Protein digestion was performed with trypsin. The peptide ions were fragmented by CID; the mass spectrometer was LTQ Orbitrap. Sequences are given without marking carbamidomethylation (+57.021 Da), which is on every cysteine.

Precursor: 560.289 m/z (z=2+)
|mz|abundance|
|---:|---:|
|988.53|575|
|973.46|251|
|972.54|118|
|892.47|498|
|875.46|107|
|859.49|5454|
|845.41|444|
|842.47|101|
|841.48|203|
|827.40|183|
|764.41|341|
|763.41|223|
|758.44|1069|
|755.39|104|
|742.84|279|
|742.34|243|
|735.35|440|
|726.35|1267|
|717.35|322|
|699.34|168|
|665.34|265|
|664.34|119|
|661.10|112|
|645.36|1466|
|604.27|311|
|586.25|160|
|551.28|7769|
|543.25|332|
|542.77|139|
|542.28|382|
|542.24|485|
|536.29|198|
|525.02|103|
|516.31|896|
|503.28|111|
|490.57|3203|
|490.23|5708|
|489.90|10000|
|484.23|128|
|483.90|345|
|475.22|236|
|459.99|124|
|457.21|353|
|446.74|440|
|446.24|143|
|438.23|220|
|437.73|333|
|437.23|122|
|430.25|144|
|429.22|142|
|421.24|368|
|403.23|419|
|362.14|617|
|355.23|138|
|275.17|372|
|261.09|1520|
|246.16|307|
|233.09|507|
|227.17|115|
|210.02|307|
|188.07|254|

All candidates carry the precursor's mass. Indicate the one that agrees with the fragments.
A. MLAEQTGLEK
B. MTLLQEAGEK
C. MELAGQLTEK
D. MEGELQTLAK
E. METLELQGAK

E, namely METLELQGAK.

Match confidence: 0.99
Identified fragments: {"precursor-18^2+": 551.28, "y8": 859.49, "b2": 261.09, "y6": 645.36, "y7": 758.44, "y5": 516.31, "b3": 362.14, "y9": 988.53, "a2": 233.09, "b7": 845.41, "y4": 403.23, "y3": 275.17, "y8-18^2+": 421.24, "b4-18": 457.21, "b6": 717.35, "b5": 604.27, "b9": 973.46, "b4": 475.22, "y8-18": 841.48, "b7-18": 827.40, "b6-18": 699.34, "b5-18": 586.25, "y8^2+": 430.25}